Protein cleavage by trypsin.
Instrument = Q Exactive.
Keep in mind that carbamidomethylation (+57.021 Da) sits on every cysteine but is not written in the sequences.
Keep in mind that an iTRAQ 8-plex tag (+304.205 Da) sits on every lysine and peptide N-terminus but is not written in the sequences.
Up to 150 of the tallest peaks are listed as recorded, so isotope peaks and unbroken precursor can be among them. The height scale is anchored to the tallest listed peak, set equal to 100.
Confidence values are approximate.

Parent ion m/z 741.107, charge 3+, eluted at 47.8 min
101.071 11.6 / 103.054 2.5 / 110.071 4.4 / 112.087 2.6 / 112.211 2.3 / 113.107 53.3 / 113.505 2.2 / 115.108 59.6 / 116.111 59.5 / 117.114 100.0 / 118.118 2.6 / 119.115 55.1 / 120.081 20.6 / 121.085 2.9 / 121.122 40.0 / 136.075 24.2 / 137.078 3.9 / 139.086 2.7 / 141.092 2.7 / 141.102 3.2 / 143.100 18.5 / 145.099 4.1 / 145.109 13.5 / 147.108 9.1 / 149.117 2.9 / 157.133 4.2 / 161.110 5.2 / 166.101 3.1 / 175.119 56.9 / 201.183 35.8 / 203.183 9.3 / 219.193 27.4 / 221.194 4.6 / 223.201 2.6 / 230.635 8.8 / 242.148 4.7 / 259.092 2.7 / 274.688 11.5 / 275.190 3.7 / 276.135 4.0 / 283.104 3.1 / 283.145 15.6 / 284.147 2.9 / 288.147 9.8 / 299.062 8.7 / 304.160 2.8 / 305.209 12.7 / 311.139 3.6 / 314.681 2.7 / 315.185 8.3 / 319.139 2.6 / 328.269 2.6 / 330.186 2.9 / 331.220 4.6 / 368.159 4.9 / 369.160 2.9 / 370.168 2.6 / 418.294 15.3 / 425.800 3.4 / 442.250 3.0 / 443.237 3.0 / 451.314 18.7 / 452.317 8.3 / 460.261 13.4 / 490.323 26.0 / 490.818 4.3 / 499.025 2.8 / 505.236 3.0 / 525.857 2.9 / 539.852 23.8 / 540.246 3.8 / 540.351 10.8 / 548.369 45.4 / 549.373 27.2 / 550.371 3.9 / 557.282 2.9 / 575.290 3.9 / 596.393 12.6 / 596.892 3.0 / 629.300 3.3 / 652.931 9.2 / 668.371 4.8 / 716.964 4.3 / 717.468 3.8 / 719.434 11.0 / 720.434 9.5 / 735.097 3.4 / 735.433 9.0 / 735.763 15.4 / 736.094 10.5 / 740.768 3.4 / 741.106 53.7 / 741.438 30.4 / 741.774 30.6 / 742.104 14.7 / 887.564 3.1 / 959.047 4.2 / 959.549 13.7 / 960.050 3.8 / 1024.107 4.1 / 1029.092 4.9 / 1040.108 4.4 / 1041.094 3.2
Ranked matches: no confident match
Measured neutral mass: 2220.299 Da